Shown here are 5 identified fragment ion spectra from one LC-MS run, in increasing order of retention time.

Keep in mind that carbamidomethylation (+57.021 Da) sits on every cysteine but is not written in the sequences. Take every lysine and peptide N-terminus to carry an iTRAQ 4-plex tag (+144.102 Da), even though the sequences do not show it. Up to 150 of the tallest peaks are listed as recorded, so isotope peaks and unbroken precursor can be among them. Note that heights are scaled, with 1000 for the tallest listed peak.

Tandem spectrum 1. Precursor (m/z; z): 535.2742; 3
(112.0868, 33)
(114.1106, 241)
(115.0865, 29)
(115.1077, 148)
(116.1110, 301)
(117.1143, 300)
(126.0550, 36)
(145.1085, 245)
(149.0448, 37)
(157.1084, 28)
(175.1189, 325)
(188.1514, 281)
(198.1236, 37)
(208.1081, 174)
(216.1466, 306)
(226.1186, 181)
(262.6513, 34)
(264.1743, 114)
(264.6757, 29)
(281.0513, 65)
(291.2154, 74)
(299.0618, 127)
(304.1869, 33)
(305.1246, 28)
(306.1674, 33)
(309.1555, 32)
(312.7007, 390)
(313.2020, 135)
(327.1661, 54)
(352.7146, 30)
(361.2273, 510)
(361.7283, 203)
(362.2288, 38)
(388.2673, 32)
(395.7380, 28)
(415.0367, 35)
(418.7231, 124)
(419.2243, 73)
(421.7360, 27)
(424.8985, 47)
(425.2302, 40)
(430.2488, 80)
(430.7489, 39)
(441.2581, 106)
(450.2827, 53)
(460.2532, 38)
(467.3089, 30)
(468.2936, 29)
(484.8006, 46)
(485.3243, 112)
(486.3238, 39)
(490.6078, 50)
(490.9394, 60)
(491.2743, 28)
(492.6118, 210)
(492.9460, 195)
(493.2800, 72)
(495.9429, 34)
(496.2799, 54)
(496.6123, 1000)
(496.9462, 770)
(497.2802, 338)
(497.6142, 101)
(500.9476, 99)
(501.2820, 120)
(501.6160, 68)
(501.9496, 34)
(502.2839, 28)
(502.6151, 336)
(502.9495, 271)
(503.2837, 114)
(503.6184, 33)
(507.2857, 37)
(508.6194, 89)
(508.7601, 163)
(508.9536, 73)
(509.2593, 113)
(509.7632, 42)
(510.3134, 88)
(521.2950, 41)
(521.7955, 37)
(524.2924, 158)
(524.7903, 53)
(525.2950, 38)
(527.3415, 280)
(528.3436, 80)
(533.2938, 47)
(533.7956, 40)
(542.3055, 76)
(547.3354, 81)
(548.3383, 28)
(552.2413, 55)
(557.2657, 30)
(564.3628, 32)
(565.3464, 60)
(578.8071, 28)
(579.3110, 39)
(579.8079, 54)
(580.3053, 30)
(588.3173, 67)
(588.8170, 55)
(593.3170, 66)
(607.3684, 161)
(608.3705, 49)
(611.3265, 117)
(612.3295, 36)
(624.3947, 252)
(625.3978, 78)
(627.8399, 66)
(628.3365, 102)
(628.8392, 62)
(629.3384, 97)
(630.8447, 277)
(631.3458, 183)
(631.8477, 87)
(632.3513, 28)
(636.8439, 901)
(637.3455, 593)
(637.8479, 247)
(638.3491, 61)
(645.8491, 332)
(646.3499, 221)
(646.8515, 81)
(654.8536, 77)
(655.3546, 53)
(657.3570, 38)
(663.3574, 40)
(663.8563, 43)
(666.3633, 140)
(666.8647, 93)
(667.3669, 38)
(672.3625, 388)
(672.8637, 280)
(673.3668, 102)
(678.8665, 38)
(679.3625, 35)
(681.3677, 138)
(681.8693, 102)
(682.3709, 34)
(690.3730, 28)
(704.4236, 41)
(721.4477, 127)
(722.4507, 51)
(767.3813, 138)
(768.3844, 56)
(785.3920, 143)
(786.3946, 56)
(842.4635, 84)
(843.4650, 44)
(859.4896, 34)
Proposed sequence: APQTSSS[Phospho]PPPVRR (prob. 95%)
Theoretical neutral mass: 1602.8001 Da
Mass error: +0.4 ppm
What each peak is:
112.0868: imm. R-NH3
114.1106: reporter
115.1077: reporter
116.1110: reporter
117.1143: reporter
145.1085: cleaved tag
157.1084: y1-H2O
175.1189: y1
188.1514: a1
216.1466: b1
264.1743: y4++
264.6757: y4++ M+1
304.1869: y5-NH3++
309.1555: int(PQT-H2O)
312.7007: y5++
313.2020: y5++ M+1
327.1661: int(PQT)
352.7146: y6-NH3++
361.2273: y6++
361.7283: y6++ M+1
362.2288: y6++ M+2
395.7380: y7-H3PO4++
441.2581: b3
450.2827: int(PPVR)
502.6151: parent-H3PO4+++
502.9495: parent-H3PO4+++ M+1
503.2837: parent-H3PO4+++ M+2
503.6184: parent-H3PO4+++ M+3
510.3134: y4-NH3
524.2924: b4-H2O
525.2950: b4-H2O M+1
527.3415: y4
528.3436: y4 M+1
533.2938: y10-H3PO4++
533.7956: y10-H3PO4++ M+1
542.3055: b4
547.3354: int(PPPVR)
548.3383: int(PPPVR) M+1
607.3684: y5-NH3
608.3705: y5-NH3 M+1
611.3265: b5-H2O
612.3295: b5-H2O M+1
624.3947: y5
625.3978: y5 M+1
645.8491: y12-H3PO4++
646.3499: y12-H3PO4++ M+1
646.8515: y12-H3PO4++ M+2
666.3633: b12-H3PO4++
666.8647: b12-H3PO4++ M+1
667.3669: b12-H3PO4++ M+2
704.4236: y6-NH3
721.4477: y6
722.4507: y6 M+1
785.3920: b7-H3PO4
786.3946: b7-H3PO4 M+1

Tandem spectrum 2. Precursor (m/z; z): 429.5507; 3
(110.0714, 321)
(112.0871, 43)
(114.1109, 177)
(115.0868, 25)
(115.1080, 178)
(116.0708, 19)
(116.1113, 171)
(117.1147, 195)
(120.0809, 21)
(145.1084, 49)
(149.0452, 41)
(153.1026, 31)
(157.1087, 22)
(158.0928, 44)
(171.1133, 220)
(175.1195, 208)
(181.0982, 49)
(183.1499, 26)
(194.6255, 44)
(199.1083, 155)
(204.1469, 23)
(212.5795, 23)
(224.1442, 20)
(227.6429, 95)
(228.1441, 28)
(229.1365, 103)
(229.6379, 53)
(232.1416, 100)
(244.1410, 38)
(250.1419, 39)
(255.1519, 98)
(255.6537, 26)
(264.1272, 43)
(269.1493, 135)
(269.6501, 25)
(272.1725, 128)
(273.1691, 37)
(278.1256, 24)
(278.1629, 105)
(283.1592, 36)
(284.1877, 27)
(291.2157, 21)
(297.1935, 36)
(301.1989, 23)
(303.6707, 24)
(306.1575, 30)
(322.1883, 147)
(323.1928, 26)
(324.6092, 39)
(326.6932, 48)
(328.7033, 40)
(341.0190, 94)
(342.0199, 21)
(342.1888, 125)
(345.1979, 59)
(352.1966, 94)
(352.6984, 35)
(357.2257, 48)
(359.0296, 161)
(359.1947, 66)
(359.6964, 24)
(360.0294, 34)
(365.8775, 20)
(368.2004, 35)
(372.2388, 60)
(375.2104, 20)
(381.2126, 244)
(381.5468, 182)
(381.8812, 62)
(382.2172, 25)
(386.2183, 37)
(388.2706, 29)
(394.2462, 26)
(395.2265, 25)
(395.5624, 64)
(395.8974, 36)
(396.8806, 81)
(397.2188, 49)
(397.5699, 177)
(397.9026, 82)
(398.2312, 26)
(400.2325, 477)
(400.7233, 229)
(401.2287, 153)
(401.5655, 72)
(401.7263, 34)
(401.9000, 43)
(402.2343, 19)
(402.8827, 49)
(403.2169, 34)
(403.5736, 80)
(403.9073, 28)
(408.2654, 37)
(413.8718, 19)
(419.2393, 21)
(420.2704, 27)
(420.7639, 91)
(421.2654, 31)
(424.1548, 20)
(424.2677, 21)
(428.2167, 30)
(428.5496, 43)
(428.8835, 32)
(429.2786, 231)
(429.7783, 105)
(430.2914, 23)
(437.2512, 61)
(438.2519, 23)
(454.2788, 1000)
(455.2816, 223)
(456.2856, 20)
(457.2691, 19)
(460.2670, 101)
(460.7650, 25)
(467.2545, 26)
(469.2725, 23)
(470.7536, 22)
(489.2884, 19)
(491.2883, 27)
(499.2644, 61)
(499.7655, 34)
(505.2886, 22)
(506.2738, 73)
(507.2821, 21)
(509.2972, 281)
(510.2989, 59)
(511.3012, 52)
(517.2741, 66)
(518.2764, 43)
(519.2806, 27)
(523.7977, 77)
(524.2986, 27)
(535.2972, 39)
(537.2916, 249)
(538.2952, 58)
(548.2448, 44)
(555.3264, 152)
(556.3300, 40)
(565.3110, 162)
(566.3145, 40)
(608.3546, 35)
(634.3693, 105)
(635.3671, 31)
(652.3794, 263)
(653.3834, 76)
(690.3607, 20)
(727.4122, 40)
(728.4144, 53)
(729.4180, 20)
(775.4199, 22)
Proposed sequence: SPAHPTPLS[Phospho]R (prob. 99%)
Theoretical neutral mass: 1285.6302 Da
Mass error: +0.1 ppm
What each peak is:
110.0714: imm. H
112.0871: imm. R-NH3
114.1109: reporter
115.1080: reporter
116.1113: reporter
117.1147: reporter
145.1084: cleaved tag
157.1087: y1-H2O
158.0928: y1-NH3
171.1133: int(PT-CO)
175.1195: y1
181.0982: int(PT-H2O)
199.1083: int(PT)
204.1469: a1
227.6429: y4-H3PO4++
228.1441: y4-H3PO4++ M+1
232.1416: b1
244.1410: y2-H3PO4
269.1493: b4++
269.6501: b4++ M+1
301.1989: a2
306.1575: int(PAH)
326.6932: y6-H3PO4++
357.2257: y3-H3PO4
359.1947: b6-H2O++
359.6964: b6-H2O++ M+1
368.2004: b6++
372.2388: a3
395.2265: y7-H3PO4++
400.2325: b3
401.2287: b3 M+1
454.2788: y4-H3PO4
455.2816: y4-H3PO4 M+1
456.2856: y4-H3PO4 M+2
509.2972: a4
510.2989: a4 M+1
537.2916: b4
538.2952: b4 M+1
555.3264: y5-H3PO4
556.3300: y5-H3PO4 M+1
652.3794: y6-H3PO4
653.3834: y6-H3PO4 M+1

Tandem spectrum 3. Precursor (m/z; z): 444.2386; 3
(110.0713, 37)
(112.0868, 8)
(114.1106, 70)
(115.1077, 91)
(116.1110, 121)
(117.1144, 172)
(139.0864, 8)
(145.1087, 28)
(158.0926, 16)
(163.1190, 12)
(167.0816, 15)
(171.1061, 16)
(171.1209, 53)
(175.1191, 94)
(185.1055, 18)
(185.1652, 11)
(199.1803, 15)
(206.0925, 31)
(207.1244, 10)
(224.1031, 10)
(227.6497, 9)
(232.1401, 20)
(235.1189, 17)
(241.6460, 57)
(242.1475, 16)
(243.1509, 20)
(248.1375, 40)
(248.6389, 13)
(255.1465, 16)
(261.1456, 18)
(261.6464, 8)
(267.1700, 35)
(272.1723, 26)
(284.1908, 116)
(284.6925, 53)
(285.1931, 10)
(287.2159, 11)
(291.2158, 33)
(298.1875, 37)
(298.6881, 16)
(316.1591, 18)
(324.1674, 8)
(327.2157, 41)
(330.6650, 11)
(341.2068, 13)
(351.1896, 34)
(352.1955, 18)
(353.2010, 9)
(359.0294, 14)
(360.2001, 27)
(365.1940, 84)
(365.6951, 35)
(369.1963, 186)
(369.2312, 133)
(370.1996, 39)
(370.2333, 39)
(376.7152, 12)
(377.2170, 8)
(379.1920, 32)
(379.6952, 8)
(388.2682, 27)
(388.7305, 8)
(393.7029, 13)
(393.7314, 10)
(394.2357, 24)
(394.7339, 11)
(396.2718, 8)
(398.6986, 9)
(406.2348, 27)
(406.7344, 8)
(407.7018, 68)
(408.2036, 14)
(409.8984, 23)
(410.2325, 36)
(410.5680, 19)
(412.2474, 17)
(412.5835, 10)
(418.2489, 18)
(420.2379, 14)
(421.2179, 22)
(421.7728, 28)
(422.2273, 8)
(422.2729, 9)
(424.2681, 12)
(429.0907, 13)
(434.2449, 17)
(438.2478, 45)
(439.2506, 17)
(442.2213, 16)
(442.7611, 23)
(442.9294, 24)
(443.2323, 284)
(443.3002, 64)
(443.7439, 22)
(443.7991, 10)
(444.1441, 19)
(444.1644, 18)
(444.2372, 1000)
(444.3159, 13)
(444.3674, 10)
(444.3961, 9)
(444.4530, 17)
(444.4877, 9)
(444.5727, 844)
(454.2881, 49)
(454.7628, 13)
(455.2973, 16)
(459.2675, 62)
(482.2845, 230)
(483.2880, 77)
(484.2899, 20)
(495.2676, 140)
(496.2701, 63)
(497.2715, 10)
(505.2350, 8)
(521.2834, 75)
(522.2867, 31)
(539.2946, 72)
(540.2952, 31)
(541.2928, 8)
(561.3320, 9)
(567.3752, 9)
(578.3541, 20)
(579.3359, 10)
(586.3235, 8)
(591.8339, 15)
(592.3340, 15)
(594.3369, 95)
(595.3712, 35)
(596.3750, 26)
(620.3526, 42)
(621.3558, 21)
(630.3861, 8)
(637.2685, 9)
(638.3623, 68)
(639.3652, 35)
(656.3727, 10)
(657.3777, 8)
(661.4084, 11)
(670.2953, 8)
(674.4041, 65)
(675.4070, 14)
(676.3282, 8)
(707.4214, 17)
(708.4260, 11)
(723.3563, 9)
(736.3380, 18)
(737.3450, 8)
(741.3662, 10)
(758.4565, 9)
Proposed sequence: SHLIVTS[Phospho]PPR (prob. 98%)
Theoretical neutral mass: 1329.6928 Da
Mass error: +0.9 ppm
What each peak is:
110.0713: imm. H
112.0868: imm. R-NH3
114.1106: reporter
115.1077: reporter
116.1110: reporter
117.1144: reporter
145.1087: cleaved tag
158.0926: y1-NH3
175.1191: y1
185.1055: b2++
232.1401: b1
241.6460: b3++
242.1475: b3++ M+1
255.1465: y2-NH3
272.1723: y2
298.1875: b4++
298.6881: b4++ M+1
341.2068: a2
351.1896: b2-H2O
352.1955: b2-H2O M+1
353.2010: b2-H2O M+2
369.1963: b2
369.2312: y3
370.1996: b2 M+1
370.2333: y3 M+1
444.2372: parent+++
454.2881: a3
455.2973: a3 M+1
482.2845: b3
483.2880: b3 M+1
484.2899: b3 M+2
539.2946: y5-H3PO4
540.2952: y5-H3PO4 M+1
541.2928: y5-H3PO4 M+2
567.3752: a4
595.3712: b4
596.3750: b4 M+1
637.2685: y5
638.3623: y6-H3PO4
639.3652: y6-H3PO4 M+1
736.3380: y6
737.3450: y6 M+1

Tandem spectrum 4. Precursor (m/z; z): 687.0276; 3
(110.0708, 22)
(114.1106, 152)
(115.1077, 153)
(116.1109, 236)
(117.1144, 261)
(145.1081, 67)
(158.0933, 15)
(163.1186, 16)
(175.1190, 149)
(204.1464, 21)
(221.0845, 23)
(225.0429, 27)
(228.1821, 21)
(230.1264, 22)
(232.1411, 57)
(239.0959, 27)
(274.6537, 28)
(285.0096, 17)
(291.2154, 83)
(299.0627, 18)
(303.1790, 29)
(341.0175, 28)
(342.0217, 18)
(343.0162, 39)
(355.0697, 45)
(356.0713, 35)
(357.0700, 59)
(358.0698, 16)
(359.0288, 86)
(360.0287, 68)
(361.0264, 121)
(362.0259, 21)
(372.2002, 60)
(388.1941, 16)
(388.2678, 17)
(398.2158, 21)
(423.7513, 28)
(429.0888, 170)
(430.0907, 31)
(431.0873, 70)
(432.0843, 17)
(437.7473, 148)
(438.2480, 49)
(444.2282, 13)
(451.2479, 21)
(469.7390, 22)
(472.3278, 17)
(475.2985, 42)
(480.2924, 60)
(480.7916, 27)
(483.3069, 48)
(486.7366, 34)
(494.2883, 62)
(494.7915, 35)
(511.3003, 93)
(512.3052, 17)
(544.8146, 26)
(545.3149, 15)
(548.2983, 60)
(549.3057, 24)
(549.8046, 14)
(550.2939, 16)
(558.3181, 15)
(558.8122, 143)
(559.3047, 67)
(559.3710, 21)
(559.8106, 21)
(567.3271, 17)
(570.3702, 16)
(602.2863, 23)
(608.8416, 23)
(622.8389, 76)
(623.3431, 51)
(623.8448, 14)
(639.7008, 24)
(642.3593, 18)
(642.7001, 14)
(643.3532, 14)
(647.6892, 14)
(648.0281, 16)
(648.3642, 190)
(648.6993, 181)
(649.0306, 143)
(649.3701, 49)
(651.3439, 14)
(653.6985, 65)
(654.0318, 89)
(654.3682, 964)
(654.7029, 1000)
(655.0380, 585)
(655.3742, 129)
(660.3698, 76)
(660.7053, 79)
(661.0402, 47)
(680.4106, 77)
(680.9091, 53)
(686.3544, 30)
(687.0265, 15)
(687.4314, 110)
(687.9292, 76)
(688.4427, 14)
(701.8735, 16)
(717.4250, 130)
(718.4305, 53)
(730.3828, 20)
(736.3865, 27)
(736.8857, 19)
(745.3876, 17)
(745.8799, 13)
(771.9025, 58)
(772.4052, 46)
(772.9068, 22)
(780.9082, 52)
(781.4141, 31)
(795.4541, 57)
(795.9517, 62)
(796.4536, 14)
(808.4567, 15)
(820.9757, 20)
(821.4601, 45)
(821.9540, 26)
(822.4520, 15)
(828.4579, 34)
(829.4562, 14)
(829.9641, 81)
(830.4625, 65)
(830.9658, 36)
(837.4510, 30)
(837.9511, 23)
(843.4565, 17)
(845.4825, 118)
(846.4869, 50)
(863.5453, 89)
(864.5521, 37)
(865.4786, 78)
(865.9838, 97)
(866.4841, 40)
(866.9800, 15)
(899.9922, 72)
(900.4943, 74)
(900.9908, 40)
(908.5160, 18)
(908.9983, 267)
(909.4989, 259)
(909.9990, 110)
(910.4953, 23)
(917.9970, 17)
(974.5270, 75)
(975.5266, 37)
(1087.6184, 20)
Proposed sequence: SAS[Phospho]TEKLEQGTSALIR (prob. 95%)
Theoretical neutral mass: 2058.0602 Da
Mass error: +0.4 ppm
What each peak is:
114.1106: reporter
115.1077: reporter
116.1109: reporter
117.1144: reporter
145.1081: cleaved tag
158.0933: y1-NH3
175.1190: y1
204.1464: a1
232.1411: b1
303.1790: b2
372.2002: b3-H3PO4
437.7473: b6-H3PO4++
438.2480: b6-H3PO4++ M+1
472.3278: y4
486.7366: b6++
494.2883: b7-H3PO4++
494.7915: b7-H3PO4++ M+1
558.8122: b8-H3PO4++
559.3047: b8-H3PO4++ M+1
559.8106: b8-H3PO4++ M+2
602.2863: b5-H3PO4
622.8389: b9-H3PO4++
623.3431: b9-H3PO4++ M+1
623.8448: b9-H3PO4++ M+2
651.3439: b10-H3PO4++
654.3682: parent-H3PO4+++
654.7029: parent-H3PO4+++ M+1
655.0380: parent-H3PO4+++ M+2
655.3742: parent-H3PO4+++ M+3
680.4106: y11++
680.9091: y11++ M+1
687.0265: parent+++
701.8735: b11-H3PO4++
717.4250: y7
718.4305: y7 M+1
745.3876: b12-H3PO4++
745.8799: b12-H3PO4++ M+1
780.9082: b13-H3PO4++
781.4141: b13-H3PO4++ M+1
795.4541: y13++
795.9517: y13++ M+1
796.4536: y13++ M+2
828.4579: y8-NH3
829.4562: y8-NH3 M+1
829.9641: y14-H3PO4++
830.4625: y14-H3PO4++ M+1
830.9658: y14-H3PO4++ M+2
837.4510: b14-H3PO4++
837.9511: b14-H3PO4++ M+1
845.4825: y8
846.4869: y8 M+1
865.4786: y15-H3PO4++
865.9838: y15-H3PO4++ M+1
866.4841: y15-H3PO4++ M+2
866.9800: y15-H3PO4++ M+3
974.5270: y9
975.5266: y9 M+1
1087.6184: y10

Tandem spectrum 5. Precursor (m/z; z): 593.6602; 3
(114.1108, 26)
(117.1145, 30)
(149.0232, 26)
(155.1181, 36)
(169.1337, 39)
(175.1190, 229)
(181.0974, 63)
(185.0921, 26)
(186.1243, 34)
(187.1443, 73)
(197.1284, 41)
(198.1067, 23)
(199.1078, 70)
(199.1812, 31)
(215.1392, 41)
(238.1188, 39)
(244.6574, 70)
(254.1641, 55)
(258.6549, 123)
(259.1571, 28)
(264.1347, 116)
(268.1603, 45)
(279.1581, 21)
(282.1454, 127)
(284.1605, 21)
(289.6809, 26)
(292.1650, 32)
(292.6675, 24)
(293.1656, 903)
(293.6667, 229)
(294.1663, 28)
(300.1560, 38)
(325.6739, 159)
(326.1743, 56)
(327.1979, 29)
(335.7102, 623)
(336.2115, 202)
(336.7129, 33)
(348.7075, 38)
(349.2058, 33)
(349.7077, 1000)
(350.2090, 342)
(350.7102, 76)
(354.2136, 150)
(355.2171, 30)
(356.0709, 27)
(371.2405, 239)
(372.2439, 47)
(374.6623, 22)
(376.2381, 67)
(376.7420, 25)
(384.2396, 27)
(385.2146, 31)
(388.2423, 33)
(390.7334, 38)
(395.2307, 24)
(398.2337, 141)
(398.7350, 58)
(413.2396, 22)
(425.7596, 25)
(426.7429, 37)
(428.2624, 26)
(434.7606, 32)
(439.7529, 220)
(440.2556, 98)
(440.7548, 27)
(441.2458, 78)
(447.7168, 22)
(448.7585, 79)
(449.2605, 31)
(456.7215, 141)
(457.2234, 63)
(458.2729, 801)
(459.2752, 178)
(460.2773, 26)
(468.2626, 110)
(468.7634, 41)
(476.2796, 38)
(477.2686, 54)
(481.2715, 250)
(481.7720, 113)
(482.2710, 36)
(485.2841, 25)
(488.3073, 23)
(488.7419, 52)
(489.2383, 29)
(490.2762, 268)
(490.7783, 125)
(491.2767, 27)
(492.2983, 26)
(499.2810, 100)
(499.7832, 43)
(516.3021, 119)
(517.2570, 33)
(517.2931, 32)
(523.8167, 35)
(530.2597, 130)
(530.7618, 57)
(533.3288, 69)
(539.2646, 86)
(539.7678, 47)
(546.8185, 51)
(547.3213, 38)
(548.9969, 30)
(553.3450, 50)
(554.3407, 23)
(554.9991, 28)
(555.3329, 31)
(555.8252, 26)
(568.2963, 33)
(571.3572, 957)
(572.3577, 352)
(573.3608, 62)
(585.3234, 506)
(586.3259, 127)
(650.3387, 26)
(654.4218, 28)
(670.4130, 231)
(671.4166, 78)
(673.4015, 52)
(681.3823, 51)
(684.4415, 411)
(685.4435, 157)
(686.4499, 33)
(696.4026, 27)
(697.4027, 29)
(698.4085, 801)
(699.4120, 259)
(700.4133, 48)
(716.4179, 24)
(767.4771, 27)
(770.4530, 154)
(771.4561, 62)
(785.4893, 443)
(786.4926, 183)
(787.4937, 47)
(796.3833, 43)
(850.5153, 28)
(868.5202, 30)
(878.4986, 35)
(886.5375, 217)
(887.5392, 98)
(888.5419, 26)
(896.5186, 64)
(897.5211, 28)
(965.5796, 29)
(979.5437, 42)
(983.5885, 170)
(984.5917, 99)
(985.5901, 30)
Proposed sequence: RSQS[Phospho]LPTTLLSPVR (prob. 99%)
Theoretical neutral mass: 1777.9573 Da
Mass error: +0.8 ppm
What each peak is:
114.1108: reporter
117.1145: reporter
169.1337: int(PV-CO)
175.1190: y1
181.0974: int(PT-H2O)
185.0921: int(SP)
186.1243: y3++
187.1443: int(TL-CO)
197.1284: int(PV)
199.1078: int(PT)
215.1392: int(TL)
258.6549: b3++
259.1571: b3++ M+1
282.1454: int(PTT-H2O)
284.1605: int(SPV)
293.1656: b4-H3PO4++
293.6667: b4-H3PO4++ M+1
294.1663: b4-H3PO4++ M+2
300.1560: int(PTT)
349.7077: b5-H3PO4++
350.2090: b5-H3PO4++ M+1
350.7102: b5-H3PO4++ M+2
354.2136: y3-NH3
355.2171: y3-NH3 M+1
371.2405: y3
372.2439: y3 M+1
384.2396: y7-H2O++
388.2423: b2
398.2337: b6-H3PO4++
398.7350: b6-H3PO4++ M+1
413.2396: int(LPTT)
440.2556: y4-H2O
441.2458: y4-NH3
448.7585: b7-H3PO4++
449.2605: b7-H3PO4++ M+1
458.2729: y4
459.2752: y4 M+1
460.2773: y4 M+2
488.3073: a3
488.7419: b7-H2O++
489.2383: b7-H2O++ M+1
492.2983: y9++
516.3021: b3
539.2646: b8-H2O++
539.7678: b8-H2O++ M+1
553.3450: y5-H2O
554.3407: y5-H2O M+1
555.8252: b9-H3PO4++
571.3572: y5
572.3577: y5 M+1
573.3608: y5 M+2
585.3234: b4-H3PO4
586.3259: b4-H3PO4 M+1
684.4415: y6
685.4435: y6 M+1
686.4499: y6 M+2
698.4085: b5-H3PO4
699.4120: b5-H3PO4 M+1
700.4133: b5-H3PO4 M+2
767.4771: y7-H2O
785.4893: y7
786.4926: y7 M+1
787.4937: y7 M+2
796.3833: b5
868.5202: y8-H2O
886.5375: y8
887.5392: y8 M+1
888.5419: y8 M+2
965.5796: y9-H2O
983.5885: y9
984.5917: y9 M+1
985.5901: y9 M+2

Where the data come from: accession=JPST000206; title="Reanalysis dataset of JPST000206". Sampled organism(s): Homo sapiens. IMAC phosphopeptide enrichment, iTRAQ labelling (metastatic 116/117, parent 114/115), SCX fractionation, reversed-phase LC-MS/MS on LTQ Orbitrap Velos with HCD or CID fragmentation. Recorded for this sample: strain: HCT116; material: cells; extract: IMAC phosphopeptide enrichment; itraq mix: metastatic clone (116, 117) and non-metastatic parent clone (114, 115). Peptides were generated by digestion with trypsin. Which instrument? LTQ Orbitrap Velos.